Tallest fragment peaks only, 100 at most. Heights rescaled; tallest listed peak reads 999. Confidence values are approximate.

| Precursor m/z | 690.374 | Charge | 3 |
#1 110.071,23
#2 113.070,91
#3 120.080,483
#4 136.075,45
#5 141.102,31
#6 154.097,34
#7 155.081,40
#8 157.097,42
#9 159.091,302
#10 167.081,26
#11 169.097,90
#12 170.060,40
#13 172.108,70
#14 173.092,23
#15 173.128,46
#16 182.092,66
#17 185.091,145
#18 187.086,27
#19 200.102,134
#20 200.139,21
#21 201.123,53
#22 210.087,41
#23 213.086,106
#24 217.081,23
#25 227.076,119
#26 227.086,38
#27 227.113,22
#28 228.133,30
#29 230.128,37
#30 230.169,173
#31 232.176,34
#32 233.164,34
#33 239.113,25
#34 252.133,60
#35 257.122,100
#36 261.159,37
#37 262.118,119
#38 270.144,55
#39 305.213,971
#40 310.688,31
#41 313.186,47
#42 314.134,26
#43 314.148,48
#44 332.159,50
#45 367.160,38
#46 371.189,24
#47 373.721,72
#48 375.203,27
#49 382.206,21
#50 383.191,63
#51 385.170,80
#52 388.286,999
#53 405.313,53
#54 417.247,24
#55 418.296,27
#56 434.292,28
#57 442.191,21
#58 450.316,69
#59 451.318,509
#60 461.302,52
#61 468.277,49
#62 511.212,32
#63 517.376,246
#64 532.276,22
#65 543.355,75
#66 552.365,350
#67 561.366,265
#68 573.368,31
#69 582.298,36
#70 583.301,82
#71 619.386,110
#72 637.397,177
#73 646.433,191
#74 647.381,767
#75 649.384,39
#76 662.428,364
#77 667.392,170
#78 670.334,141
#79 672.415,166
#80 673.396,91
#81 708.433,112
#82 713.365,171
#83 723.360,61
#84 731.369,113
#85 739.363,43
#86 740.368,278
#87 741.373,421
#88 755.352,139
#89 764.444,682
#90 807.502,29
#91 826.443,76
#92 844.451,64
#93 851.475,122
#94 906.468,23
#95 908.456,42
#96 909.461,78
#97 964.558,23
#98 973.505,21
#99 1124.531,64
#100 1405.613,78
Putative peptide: QAISPSFLFNLSPDTK[+304.2071]
How sure: strong
Modified residues: a TMTpro tag on K16 | Theoretical neutral mass: 2068.1165 Da | Backbone bonds with an ion: 10 of 15 | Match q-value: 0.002 | Measured neutral mass: 2068.100 Da | Order taken from the database: Q1-A2, S4-F7, F9-N10
Fragment annotation:
- 120.080: immonium F
- 172.108: a2
- 182.092: b2-H2O
- 200.102: b2
- 305.213: tag ion
- 313.186: b3
- 314.134: internal PDT
- 314.148: internal PSF-H2O
- 332.159: internal PSF
- 373.721: y4-H2O^2
- 375.203: internal LFN
- 382.206: b4-H2O
- 383.191: b4-NH3
- 434.292: y1-NH3
- 451.318: y1
- 552.365: y2
- 649.384: y3-H2O
- 667.392: y3
- 713.365: b7-H2O
- 731.369: b7
- 764.444: y4
- 826.443: b8-H2O
- 844.451: b8
- 851.475: y5
- 964.558: y6
- 973.505: b9-H2O

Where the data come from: Proteolytic enzyme: trypsin. Acquisition instrument: Orbitrap Exploris 480. The software merged each recognised isotope cluster into one peak at charge 1.